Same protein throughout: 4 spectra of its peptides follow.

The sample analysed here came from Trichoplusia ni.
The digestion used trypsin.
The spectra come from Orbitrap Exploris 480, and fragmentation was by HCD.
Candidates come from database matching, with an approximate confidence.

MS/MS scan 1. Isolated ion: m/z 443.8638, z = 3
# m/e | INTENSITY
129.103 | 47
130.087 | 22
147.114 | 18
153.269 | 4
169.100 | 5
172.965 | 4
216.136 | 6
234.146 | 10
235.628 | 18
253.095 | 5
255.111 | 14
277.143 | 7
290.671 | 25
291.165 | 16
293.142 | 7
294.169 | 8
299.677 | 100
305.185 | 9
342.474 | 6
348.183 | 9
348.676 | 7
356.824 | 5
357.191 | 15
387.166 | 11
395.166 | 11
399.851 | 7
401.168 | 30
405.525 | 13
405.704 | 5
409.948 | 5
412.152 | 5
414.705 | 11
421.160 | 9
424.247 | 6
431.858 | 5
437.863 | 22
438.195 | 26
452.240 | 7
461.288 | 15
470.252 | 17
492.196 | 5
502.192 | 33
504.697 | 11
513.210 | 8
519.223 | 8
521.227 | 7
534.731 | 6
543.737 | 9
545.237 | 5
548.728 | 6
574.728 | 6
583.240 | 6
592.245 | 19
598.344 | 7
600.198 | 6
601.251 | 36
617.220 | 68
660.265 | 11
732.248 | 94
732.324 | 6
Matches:
  DRDDDDHRASK: 0.99
Annotation:
mz,ion
299.677,y5(2+)
732.248,b6
617.220,b5
129.103,y1-H2O
502.192,b4
438.195,parent-NH3(3+)
290.671,y5-H2O(2+)
437.863,parent-H2O(3+)
130.087,y1-NH3
592.245,b10(2+)
147.114,y1
291.165,y5-NH3(2+)
357.191,y6(2+)
461.288,y4
255.111,b2-NH3
405.525,y10(3+)
414.705,y7(2+)
504.697,b8-NH3(2+)
387.166,b3
234.146,y2
348.183,y6-H2O(2+)
305.185,y3
513.210,b8(2+)
294.169,internal HR
348.676,y6-NH3(2+)
452.240,internal HRAS
598.344,y5
548.728,b9(2+)
583.240,b10-H2O(2+)
216.136,y2-H2O
600.198,b5-NH3
253.095,internal DH
405.704,y7-H2O(2+)

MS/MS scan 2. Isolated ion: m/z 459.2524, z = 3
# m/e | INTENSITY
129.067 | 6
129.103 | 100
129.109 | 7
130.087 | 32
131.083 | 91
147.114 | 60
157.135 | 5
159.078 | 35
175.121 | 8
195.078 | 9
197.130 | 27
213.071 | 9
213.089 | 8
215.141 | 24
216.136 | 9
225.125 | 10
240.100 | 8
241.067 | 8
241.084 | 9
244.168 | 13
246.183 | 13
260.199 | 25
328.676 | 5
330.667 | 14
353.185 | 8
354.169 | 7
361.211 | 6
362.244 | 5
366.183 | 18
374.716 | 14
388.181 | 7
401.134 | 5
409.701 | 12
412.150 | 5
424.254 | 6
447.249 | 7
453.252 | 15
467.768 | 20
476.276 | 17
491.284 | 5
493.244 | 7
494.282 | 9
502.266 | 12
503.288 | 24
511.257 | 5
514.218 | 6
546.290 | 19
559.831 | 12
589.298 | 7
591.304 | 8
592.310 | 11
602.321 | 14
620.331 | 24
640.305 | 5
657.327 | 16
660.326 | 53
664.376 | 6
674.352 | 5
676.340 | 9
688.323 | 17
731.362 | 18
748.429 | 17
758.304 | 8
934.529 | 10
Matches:
  QELASVKEESKK: 0.99
Annotation:
mz,ion
129.103,y1-H2O
147.114,y1
130.087,y1-NH3
503.288,y9(2+)
620.331,y5
467.768,y8(2+)
748.429,y6
453.252,parent-H2O(3+)
602.321,y5-H2O
374.716,y6(2+)
559.831,y10(2+)
934.529,y8
241.084,b2-NH3
494.282,y9-H2O(2+)
353.185,b3-H2O
240.100,b2-H2O
354.169,b3-NH3
424.254,y7(2+)
511.257,b5-H2O
491.284,y4
362.244,y3

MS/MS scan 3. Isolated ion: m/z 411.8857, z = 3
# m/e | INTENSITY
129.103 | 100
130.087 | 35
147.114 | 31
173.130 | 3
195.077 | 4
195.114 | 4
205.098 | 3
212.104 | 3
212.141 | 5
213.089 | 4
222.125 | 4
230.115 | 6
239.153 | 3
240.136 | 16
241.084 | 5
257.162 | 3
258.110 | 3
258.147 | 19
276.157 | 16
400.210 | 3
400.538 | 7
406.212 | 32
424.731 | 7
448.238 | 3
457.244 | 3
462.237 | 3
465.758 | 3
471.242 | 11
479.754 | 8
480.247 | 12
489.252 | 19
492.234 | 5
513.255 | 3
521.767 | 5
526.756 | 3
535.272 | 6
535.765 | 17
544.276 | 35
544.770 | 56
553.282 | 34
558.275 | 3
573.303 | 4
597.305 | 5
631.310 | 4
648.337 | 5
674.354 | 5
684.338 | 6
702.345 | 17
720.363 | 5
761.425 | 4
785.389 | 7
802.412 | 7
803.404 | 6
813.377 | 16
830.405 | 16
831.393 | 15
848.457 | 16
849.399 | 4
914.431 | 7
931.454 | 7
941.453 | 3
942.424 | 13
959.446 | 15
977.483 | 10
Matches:
  KQESIRSEEK: 0.99
Annotation:
mz,ion
129.103,y1-H2O
544.770,y9-NH3(2+)
130.087,y1-NH3
544.276,b9(2+)
553.282,y9(2+)
406.212,parent-NH3(3+)
147.114,y1
489.252,y8(2+)
258.147,y2-H2O
535.765,b9-NH3(2+)
848.457,y7
240.136,b2-NH3
276.157,y2
480.247,y8-H2O(2+)
471.242,b8-NH3(2+)
479.754,b8(2+)
424.731,y7(2+)
535.272,b9-H2O(2+)
230.115,internal QE-CO
648.337,y5
492.234,y4
761.425,y6
631.310,y5-NH3
258.110,internal QE
239.153,b2-H2O
257.162,b2

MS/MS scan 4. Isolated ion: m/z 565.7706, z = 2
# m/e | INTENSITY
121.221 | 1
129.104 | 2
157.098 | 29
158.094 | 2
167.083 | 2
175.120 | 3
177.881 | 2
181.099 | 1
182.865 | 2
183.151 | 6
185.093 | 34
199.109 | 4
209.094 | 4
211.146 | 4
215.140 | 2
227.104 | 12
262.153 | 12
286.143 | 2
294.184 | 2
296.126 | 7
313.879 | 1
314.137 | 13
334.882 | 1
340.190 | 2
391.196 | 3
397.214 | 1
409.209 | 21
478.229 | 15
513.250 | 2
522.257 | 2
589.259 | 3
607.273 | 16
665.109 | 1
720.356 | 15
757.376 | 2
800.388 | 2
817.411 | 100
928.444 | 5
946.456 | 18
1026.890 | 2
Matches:
  SPEPLESESR: 0.99
Annotation:
mz,ion
817.411,y7
185.093,b2
157.098,a2
409.209,y7(2+)
946.456,y8
607.273,y5
720.356,y6
478.229,y4
314.137,b3
227.104,internal PE
262.153,y2
296.126,b3-H2O
183.151,internal PL-CO
928.444,y8-H2O
199.109,internal PE-CO
211.146,internal PL
209.094,internal PE-H2O
175.120,y1
589.259,y5-H2O
391.196,y3
800.388,y7-NH3
167.083,b2-H2O
522.257,y9(2+)
340.190,internal EPL
286.143,a3
158.094,y1-NH3
513.250,y9-H2O(2+)

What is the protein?
non-specific serine/threonine protein kinase (LOC113498080, A0A7E5VZN1).